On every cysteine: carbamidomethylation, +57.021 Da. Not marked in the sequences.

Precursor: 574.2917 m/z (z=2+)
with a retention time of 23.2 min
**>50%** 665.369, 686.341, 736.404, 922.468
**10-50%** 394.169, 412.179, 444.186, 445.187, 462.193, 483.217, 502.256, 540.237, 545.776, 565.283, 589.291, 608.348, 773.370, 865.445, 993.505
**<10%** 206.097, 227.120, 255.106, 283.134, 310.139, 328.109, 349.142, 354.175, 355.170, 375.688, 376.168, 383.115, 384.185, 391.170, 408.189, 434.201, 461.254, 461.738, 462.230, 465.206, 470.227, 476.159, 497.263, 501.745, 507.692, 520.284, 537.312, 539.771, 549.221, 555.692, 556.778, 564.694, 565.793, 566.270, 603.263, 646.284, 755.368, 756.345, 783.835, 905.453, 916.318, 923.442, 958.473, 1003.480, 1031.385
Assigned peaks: 665.369 (y7) | 736.404 (y8) | 922.468 (y10) | 993.505 (y11) | 865.445 (y9) | 412.179 (b5) | 608.348 (y6) | 565.283 (precursor-H2O++) | 483.217 (b6) | 394.169 (b5-H2O) | 540.237 (b7) | 384.185 (a5) | 537.312 (y5) | 461.738 (y10++) | 465.206 (b6-H2O) | 520.284 (y5-NH3)
Candidates:
#1 GPAGEAGAS(-18.01)PPVR (0.85)
#2 none of these (0.15)
Theoretical neutral mass: 1146.5782 Da | Precursor error: -8.1 ppm | Intensity explained: 55% | Protein: Beta-2-syntrophin (SNTB2, Q13425) | Protein positions: 102-114 | Taxon: Homo sapiens

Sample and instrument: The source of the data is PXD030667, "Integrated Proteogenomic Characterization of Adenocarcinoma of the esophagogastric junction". Source organism: Homo sapiens. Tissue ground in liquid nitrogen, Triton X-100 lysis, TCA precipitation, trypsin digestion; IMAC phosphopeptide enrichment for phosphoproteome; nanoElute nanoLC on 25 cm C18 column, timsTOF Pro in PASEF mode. The enzyme used for digestion was trypsin.